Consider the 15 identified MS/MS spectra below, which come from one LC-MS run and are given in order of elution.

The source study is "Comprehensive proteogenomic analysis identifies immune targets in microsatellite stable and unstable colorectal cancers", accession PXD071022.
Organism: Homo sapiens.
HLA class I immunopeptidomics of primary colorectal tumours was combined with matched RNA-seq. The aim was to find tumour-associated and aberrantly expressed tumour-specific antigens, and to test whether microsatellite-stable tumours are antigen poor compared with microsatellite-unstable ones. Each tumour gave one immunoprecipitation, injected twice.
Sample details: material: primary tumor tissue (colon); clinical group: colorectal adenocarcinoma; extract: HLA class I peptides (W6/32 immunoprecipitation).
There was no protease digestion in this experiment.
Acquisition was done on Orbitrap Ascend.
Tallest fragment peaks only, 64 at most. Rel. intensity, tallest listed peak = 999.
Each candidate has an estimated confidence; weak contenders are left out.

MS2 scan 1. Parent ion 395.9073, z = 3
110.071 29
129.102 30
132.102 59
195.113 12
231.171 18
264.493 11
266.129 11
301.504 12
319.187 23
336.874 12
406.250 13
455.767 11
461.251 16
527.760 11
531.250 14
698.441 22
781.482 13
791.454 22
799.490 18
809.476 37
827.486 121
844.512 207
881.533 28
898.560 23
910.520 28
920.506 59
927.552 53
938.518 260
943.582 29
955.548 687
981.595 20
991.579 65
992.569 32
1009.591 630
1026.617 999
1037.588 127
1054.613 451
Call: RRKKEEQVI
How sure: 98%
Matched intensity: 68%; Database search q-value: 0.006; Protein's organism: Homo sapiens
Explained peaks: 132.102 y1 | 231.171 y2 | 698.441 b5 | 799.490 a6 | 809.476 b6-H2O | 827.486 b6 | 927.552 a7 | 938.518 b7-NH3 | 955.548 b7 | 1026.617 a8 | 1037.588 b8-NH3 | 1054.613 b8

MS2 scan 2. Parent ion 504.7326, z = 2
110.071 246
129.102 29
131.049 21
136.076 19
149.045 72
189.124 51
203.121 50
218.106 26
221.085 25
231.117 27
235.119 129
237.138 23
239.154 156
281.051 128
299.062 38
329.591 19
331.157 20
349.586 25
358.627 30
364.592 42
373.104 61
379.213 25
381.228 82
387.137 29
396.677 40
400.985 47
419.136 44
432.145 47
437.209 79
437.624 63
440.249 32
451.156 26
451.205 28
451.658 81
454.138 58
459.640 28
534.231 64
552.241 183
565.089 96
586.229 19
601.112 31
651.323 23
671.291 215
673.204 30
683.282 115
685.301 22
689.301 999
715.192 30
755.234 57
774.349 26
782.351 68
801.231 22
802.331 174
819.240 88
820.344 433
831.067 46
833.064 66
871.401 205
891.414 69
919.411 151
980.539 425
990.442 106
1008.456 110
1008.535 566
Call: HPSTEHMVA
How sure: 99%
Matched intensity: 51%; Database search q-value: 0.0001; Protein's organism: Homo sapiens
Explained peaks: 110.071 immonium H | 189.124 y2 | 203.121 internal MV-CO | 231.117 internal MV | 235.119 b2 | 451.205 b8-H2O^2 | 534.231 b5-H2O | 552.241 b5 | 671.291 b6-H2O | 683.282 internal PSTEHM | 689.301 b6 | 774.349 y7 | 802.331 b7-H2O | 820.344 b7 | 871.401 y8 | 891.414 a8 | 919.411 b8 | 1008.456 parent

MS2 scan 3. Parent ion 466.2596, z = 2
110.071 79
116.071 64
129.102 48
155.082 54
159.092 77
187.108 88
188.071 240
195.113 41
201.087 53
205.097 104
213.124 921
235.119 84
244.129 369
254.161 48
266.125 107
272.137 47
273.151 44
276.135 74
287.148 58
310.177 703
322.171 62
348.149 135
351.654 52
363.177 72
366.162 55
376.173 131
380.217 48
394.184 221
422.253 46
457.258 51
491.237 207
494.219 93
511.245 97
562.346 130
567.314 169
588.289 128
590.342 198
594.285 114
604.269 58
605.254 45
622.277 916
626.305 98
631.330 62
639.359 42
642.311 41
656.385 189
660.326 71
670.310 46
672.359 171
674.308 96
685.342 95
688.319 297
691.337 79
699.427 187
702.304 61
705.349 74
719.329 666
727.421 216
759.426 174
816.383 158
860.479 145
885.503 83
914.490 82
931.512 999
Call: ATKRAQAW
How sure: 90%
Matched intensity: 23%; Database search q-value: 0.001; Protein's organism: Homo sapiens
Explained peaks: 155.082 b2-H2O | 159.092 immonium W | 205.097 y1 | 276.135 y2 | 380.217 y6^2 | 457.258 parent-H2O^2 | 631.330 y5 | 639.359 b6-NH3 | 656.385 b6 | 699.427 a7 | 727.421 b7 | 759.426 y6 | 860.479 y7 | 931.512 parent

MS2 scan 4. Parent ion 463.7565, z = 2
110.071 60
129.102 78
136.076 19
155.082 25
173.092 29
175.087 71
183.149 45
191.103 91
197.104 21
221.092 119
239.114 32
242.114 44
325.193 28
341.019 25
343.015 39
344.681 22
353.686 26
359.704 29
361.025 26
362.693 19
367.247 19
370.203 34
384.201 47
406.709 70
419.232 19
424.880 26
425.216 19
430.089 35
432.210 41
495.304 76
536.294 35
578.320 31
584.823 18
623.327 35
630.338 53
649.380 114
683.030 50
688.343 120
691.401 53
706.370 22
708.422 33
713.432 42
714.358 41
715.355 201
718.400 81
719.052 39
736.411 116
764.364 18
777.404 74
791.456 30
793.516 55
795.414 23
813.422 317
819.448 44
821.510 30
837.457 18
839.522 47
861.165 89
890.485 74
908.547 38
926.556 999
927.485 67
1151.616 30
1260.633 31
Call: LPRQPGSTA
How sure: 99%
Matched intensity: 28%; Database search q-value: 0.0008; Protein's organism: Homo sapiens
Explained peaks: 173.092 y2-H2O | 183.149 a2 | 191.103 y2 | 242.114 internal PGS | 325.193 b6^2 | 359.704 b7-H2O^2 | 367.247 b3 | 419.232 b8^2 | 432.210 y5 | 495.304 b4 | 536.294 internal PRQPG | 623.327 internal PRQPGS | 649.380 b6 | 718.400 b7-H2O | 736.411 b7 | 795.414 y8-H2O | 813.422 y8 | 819.448 b8-H2O | 837.457 b8

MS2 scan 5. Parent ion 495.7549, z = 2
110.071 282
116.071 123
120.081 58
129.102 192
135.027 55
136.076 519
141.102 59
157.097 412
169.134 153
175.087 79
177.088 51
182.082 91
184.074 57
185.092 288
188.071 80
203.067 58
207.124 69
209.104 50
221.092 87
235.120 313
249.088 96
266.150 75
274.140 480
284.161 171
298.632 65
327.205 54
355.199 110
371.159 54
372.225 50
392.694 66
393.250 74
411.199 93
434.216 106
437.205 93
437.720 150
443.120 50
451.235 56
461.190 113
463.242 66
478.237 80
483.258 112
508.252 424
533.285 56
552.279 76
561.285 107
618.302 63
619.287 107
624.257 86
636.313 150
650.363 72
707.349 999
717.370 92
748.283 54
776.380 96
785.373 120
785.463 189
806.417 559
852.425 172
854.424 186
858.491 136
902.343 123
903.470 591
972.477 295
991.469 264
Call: SPVAQPHPSA
How sure: 99%
Matched intensity: 55%; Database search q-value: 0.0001; Protein's organism: Homo sapiens
Explained peaks: 110.071 immonium H | 157.097 a2 | 177.088 y2 | 185.092 b2 | 207.124 internal PH-CO | 235.120 internal PH | 266.150 b3-H2O | 274.140 y3 | 284.161 b3 | 327.205 a4 | 355.199 b4 | 411.199 y4 | 434.216 internal AQPH | 451.235 b9^2 | 483.258 b5 | 508.252 y5 | 618.302 y6-H2O | 619.287 y6-NH3 | 636.313 y6 | 707.349 y7 | 717.370 b7 | 806.417 y8 | 903.470 y9

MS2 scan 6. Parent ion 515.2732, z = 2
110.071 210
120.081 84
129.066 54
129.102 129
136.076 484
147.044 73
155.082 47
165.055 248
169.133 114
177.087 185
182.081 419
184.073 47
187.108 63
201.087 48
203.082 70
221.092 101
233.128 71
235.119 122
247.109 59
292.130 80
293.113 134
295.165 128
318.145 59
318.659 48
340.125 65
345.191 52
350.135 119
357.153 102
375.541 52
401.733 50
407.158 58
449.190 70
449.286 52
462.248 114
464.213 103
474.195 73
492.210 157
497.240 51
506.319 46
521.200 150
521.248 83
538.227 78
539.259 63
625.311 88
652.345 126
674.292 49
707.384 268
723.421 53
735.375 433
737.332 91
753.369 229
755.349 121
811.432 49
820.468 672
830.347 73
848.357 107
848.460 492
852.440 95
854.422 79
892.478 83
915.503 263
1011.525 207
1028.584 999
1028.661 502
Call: HSDKAPVLY
How sure: 99%
Matched intensity: 36%; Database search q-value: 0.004; Protein's organism: Homo sapiens
Explained peaks: 110.071 immonium H | 136.076 immonium Y | 182.081 y1 | 295.165 y2 | 318.659 b6^2 | 340.125 b3 | 521.248 b5-H2O | 539.259 b5 | 707.384 a7 | 735.375 b7 | 820.468 a8 | 848.460 b8 | 892.478 y8

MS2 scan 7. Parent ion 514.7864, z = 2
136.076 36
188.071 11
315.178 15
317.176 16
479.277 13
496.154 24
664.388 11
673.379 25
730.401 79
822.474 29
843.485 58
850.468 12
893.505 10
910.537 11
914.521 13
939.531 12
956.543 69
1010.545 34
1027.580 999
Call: NALGHVRYV
How sure: 90%
Matched intensity: 14%; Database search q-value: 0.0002; Protein's organism: Homo sapiens
Explained peaks: 136.076 immonium Y | 673.379 y5 | 730.401 y6 | 843.485 y7 | 914.521 y8

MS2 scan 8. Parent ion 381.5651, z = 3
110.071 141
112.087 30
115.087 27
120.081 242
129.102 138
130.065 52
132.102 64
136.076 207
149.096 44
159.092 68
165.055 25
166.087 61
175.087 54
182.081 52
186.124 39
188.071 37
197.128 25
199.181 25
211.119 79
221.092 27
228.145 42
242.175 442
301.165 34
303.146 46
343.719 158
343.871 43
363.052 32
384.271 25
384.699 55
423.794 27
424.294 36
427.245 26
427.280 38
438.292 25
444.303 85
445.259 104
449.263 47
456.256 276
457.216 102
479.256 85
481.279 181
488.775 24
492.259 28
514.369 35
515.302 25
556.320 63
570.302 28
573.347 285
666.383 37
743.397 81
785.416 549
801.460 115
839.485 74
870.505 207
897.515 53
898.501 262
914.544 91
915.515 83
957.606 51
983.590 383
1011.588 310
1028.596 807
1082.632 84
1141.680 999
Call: YRATHRLLL
How sure: 95%
Matched intensity: 29%; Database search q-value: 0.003; Protein's organism: Homo sapiens
Explained peaks: 110.071 immonium H | 112.087 immonium R-NH3 | 132.102 y1 | 136.076 immonium Y | 303.146 b2-NH3 | 384.699 b6-NH3^2 | 492.259 b4 | 514.369 y4 | 785.416 b6 | 870.505 a7 | 898.501 b7 | 983.590 a8 | 1011.588 b8

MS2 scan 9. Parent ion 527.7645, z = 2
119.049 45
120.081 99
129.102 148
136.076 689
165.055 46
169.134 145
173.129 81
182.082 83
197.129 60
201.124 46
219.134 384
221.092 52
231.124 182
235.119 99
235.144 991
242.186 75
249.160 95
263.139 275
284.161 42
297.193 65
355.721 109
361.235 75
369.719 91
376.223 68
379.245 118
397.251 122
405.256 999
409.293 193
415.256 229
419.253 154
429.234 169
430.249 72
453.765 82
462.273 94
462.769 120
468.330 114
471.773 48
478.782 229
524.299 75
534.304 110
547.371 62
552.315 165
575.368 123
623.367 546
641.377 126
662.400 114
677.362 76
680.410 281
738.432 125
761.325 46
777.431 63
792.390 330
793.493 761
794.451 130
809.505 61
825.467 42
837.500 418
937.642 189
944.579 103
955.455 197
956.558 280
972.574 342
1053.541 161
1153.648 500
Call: VYDTNPAKF
How sure: 99%
Matched intensity: 23%; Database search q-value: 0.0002; Protein's organism: Homo sapiens
Explained peaks: 120.081 immonium F | 136.076 immonium Y | 235.144 a2 | 263.139 b2 | 297.193 internal PAK | 462.273 y4 | 677.362 y6 | 792.390 y7 | 955.455 y8
Another precursor seems to contribute: VYIKHPVSL, 2+, precursor 528.32. Ions: 219.134 y2 | 376.223 b3 | 415.256 y4 | 552.315 y5 | 641.377 b5 | 680.410 y6 | 738.432 b6 | 793.493 y7 | 837.500 b7 | 956.558 y8

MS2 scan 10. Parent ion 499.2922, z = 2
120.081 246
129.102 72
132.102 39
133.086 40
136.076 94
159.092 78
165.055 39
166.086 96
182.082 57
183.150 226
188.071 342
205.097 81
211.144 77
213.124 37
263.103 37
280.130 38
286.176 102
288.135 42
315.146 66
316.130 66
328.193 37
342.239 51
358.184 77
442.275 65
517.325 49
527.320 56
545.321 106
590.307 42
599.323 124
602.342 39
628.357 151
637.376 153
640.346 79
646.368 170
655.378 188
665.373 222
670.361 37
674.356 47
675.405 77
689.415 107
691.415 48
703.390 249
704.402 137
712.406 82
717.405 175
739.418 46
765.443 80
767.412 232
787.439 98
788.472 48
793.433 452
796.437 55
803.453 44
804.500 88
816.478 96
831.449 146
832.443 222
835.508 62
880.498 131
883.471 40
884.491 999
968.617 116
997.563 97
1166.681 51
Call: IPLKEMPAV
How sure: 99%
Matched intensity: 25%; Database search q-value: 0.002; Protein's organism: Homo sapiens
Explained peaks: 183.150 a2 | 211.144 b2 | 286.176 y3 | 599.323 internal PLKEM | 674.356 y6 | 712.406 b6 | 787.439 y7 | 880.498 b8 | 884.491 y8

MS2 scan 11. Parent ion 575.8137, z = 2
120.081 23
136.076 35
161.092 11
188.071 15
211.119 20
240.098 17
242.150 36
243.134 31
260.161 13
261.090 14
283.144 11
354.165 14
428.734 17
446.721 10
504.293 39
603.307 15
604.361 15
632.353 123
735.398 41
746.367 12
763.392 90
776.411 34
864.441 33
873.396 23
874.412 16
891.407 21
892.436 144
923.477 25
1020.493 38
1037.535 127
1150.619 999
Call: ARFPMPRYI
How sure: 90%
Matched intensity: 57%; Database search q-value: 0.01; Protein's organism: Homo sapiens
Explained peaks: 120.081 immonium F | 136.076 immonium Y | 211.119 b2-NH3 | 428.734 b7^2 | 603.307 b5 | 776.411 y6 | 923.477 y7 | 1150.619 parent

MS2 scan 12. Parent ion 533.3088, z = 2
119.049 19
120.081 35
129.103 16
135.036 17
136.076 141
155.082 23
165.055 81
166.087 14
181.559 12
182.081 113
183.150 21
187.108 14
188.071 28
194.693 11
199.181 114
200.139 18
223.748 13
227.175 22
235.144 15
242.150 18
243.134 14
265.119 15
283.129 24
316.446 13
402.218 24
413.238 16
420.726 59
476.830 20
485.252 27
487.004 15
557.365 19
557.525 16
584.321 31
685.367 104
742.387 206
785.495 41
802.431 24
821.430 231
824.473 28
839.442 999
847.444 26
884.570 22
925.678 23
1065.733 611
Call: LLPGTVYRF
How sure: 99%
Matched intensity: 58%; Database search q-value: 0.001; Protein's organism: Homo sapiens
Explained peaks: 120.081 immonium F | 136.076 immonium Y | 155.082 internal PG | 166.087 y1 | 199.181 a2 | 227.175 b2 | 485.252 y3 | 584.321 y4 | 685.367 y5 | 742.387 y6 | 821.430 y7-H2O | 839.442 y7

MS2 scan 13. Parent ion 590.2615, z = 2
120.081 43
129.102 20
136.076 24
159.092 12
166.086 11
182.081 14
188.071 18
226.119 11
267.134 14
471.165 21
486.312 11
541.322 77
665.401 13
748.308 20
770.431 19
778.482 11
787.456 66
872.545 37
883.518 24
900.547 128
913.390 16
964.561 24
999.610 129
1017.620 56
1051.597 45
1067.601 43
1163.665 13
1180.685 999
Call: HSMDPPTFTF
How sure: 90%
Matched intensity: 7%; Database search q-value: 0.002; Protein's organism: Homo sapiens
Explained peaks: 120.081 immonium F | 166.086 y1 | 267.134 y2 | 471.165 b4 | 748.308 b7-H2O | 913.390 b8

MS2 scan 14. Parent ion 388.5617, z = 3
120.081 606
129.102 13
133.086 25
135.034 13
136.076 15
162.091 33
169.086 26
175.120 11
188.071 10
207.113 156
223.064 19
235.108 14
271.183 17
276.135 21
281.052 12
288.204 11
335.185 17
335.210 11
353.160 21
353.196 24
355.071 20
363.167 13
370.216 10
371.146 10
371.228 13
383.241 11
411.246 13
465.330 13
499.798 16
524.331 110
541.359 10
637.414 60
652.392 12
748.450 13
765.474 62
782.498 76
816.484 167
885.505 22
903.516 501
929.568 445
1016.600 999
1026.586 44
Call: FSFQLPRRL
How sure: 99%
Matched intensity: 71%; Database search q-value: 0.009; Protein's organism: Homo sapiens
Explained peaks: 120.081 immonium F | 207.113 a2 | 235.108 b2 | 271.183 y4^2 | 276.135 internal FQ | 288.204 y2 | 363.167 internal SFQ | 383.241 y6-NH3^2 | 499.798 y8-H2O^2 | 524.331 y4-NH3 | 541.359 y4 | 637.414 y5-NH3 | 765.474 y6-NH3 | 782.498 y6 | 929.568 y7 | 1016.600 y8

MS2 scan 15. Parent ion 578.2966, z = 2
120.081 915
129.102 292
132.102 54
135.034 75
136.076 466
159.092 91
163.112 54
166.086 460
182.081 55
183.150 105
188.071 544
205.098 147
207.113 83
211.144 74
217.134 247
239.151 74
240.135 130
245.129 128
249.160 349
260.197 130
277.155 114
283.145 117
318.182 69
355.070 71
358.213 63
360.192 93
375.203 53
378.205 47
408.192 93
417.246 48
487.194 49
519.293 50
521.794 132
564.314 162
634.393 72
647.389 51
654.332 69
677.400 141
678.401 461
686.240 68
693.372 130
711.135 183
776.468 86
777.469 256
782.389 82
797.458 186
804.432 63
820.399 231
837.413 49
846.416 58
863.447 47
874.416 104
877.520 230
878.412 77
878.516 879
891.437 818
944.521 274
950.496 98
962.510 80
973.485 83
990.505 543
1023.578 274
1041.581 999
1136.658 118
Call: KYLNWDAVF
How sure: 99%
Matched intensity: 33%; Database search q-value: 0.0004; Protein's organism: Homo sapiens
Explained peaks: 120.081 immonium F | 136.076 immonium Y | 159.092 immonium W | 166.086 y1 | 318.182 y3-H2O | 487.194 internal NWDA | 519.293 b4 | 820.399 b6 | 846.416 y7-H2O | 863.447 a7 | 874.416 b7-NH3 | 891.437 b7 | 962.510 a8 | 973.485 b8-NH3 | 990.505 b8
Another precursor seems to contribute: IYTVLFERL, 2+, precursor 577.34. Ions: 132.102 y1 | 277.155 b2 | 378.205 b3 | 417.246 y3 | 564.314 y4 | 677.400 y5 | 776.468 y6 | 877.520 y7